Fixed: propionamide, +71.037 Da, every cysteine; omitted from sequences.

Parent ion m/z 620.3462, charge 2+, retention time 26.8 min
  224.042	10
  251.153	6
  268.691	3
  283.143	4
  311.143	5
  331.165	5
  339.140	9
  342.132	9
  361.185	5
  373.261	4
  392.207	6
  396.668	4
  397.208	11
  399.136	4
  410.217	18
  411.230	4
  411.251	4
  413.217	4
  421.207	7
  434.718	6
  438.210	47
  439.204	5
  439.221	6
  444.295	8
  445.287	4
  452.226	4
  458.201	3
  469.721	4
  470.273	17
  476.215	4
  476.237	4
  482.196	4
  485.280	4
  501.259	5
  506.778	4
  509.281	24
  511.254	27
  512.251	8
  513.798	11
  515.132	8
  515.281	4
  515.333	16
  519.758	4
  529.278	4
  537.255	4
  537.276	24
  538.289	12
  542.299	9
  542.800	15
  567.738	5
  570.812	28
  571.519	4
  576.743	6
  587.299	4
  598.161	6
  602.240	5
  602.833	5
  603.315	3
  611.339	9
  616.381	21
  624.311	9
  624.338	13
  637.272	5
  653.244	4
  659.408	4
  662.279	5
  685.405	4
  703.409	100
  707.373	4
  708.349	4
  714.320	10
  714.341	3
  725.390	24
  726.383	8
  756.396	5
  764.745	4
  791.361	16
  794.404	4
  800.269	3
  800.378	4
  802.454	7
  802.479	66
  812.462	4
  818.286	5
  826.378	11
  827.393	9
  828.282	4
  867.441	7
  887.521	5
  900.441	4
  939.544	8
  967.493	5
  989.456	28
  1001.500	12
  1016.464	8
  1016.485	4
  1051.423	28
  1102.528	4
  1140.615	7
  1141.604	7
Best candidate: VGGSHVSTAAVVR, 0.99
Modified residues: none
Molecular formula: C52H90N18O17
Calculated mass: 1238.6731 Da
Mass error: +3.8 ppm
Matched intensity: 46%
Bond coverage: 10 of 12
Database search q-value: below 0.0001
Protein match: Probable D-lactate dehydrogenase, mitochondrial (LDHD, Q86WU2)
Location: 39-51
Organism: Homo sapiens
Measured neutral mass: 1238.678 Da
Termini: one end was not made by the enzyme
Stretches of unproven order: V11-R13
Interpreted peaks: y3 (373.26); y4 (444.30); y5 (515.33); y6 (616.38); y7 (703.41); y8 (802.48); y9 (939.54); y9^2 (470.27); y10^2 (513.80); y11^2 (542.30); y12 (1140.62); y12^2 (570.81); b5 (438.21); b6 (537.28); b7 (624.31); b10 (867.44); y7-H2O (685.41); b4-H2O (283.14); a5 (410.22); a6 (509.28); precursor-H2O^2 (611.34); int. STAA (331.17); int. GGSH (339.14)

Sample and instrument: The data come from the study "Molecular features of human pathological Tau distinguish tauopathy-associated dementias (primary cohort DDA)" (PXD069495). The sample analysed here came from Homo sapiens. The sample: material: cerebral cortex; clinical group: chronic traumatic encephalopathy; extract: sarkosyl-insoluble fraction. The digesting enzyme was trypsin. Mass spectrometer used: timsTOF Pro.